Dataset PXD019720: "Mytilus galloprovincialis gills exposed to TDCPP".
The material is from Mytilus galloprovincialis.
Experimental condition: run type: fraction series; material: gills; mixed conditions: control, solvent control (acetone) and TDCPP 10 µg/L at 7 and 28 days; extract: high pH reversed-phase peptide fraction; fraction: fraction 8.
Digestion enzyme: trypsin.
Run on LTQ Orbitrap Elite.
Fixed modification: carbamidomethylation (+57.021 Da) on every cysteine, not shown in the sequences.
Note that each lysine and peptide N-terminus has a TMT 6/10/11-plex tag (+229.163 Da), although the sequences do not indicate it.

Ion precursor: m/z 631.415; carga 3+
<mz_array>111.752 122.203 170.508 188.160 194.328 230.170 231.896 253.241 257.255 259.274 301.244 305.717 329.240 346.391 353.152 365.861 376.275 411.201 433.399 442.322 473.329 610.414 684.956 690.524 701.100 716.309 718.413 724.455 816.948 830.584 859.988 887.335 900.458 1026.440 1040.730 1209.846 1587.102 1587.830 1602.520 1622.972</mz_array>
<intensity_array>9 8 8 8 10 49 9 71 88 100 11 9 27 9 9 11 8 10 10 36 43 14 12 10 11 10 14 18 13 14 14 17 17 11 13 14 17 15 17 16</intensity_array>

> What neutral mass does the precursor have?
That works out to 1891.223 Da: (m/z − 1.00728) × 3.

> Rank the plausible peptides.
VIPANQPIKPK
Confidence in the match: 99%

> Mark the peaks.
230.170: cleaved tag, 301.244: a1, 329.240: b1, 376.275: y1, 411.201: int. PANQ, 442.322: b2, 473.329: y2, 610.414: b4, 724.455: b5, 830.584: y3, 1040.730: y5

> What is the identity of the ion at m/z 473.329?
m/z 473.329 = y2; the last 2 residues (PK), charge 1+.

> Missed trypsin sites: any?
None were missed.